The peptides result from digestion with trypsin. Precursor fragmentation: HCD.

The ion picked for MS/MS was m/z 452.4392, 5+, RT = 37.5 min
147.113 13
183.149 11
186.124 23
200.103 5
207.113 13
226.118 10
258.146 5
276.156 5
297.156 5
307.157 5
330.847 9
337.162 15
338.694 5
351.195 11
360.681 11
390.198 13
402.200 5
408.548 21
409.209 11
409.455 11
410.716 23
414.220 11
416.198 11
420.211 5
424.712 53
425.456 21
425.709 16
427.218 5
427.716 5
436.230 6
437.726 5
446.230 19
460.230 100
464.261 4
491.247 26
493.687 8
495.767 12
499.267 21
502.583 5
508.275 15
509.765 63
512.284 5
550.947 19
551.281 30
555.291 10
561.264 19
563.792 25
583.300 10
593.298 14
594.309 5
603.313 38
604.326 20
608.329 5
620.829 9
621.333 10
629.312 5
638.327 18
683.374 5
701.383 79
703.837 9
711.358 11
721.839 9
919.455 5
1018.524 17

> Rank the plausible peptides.
AQHVFQHAVPQEGKPITNQ(+0.98)K, 90%; AQHVFQHAVPQEGKPITN(+0.98)QK, 5%

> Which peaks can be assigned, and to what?
147.113 y1, 276.156 y2, 390.198 y3, 491.247 y4, 604.326 y5, 701.383 y6, 351.195 y6++, 508.275 y9++, 620.829 y11++, 414.220 y11+++, 200.103 b2, 337.162 b3, 436.230 b4, 583.300 b5, 711.358 b6, 424.712 b7++, 919.455 b8, 460.230 b8++, 307.157 b8+++, 1018.524 b9, 509.765 b9++, 258.146 y2-H2O, 683.374 y6-H2O, 499.267 y9-H2O++, 563.792 y10-NH3++, 416.198 b7-NH3++, 186.124 internal-GK, 226.118 internal-PQ, 621.333 y11++ isotope

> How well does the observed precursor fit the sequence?
Computed m/z 452.4393, giving -0.3 ppm error.

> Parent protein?
Bleomycin hydrolase (BLMH, Q13867), residues 49 to 68.

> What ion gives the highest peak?
Ion: b8++. m/z: 460.230. Corresponds to the first 8 residues (AQHVFQHA), charge 2+.